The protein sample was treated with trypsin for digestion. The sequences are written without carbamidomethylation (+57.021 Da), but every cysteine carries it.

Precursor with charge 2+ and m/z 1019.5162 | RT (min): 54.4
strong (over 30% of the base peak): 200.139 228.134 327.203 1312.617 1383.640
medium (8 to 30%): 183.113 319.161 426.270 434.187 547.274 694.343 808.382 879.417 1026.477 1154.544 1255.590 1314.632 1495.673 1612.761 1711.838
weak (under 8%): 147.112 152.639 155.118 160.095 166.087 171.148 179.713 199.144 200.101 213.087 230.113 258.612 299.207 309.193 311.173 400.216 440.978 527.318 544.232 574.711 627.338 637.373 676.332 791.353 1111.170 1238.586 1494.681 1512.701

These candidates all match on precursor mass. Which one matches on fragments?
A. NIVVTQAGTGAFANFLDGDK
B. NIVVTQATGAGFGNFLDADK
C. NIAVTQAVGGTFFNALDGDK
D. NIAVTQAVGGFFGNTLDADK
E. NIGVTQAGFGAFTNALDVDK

Answer: A
b and y ions matched to peaks: 18 for A, 12 for B, 8 for C, 3 for D and 3 for E.

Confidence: 0.99
Identified fragments: {"147.11": "y1", "171.15": "VV-CO internal", "199.14": "VV internal", "200.10": "QA internal", "200.14": "a2", "228.13": "b2", "230.11": "TQ internal", "299.21": "a3", "309.19": "b3-H2O", "319.16": "y3", "327.20": "b3", "400.22": "VTQA internal", "426.27": "b4", "434.19": "y4", "527.32": "b5", "547.27": "y5", "637.37": "b6-H2O", "676.33": "y6-H2O", "694.34": "y6", "791.35": "y7-NH3", "808.38": "y7", "879.42": "y8", "1026.48": "y9", "1154.54": "y11", "1255.59": "y12", "1312.62": "y13", "1383.64": "y14", "1494.68": "y15-NH3", "1612.76": "y16", "1711.84": "y17"}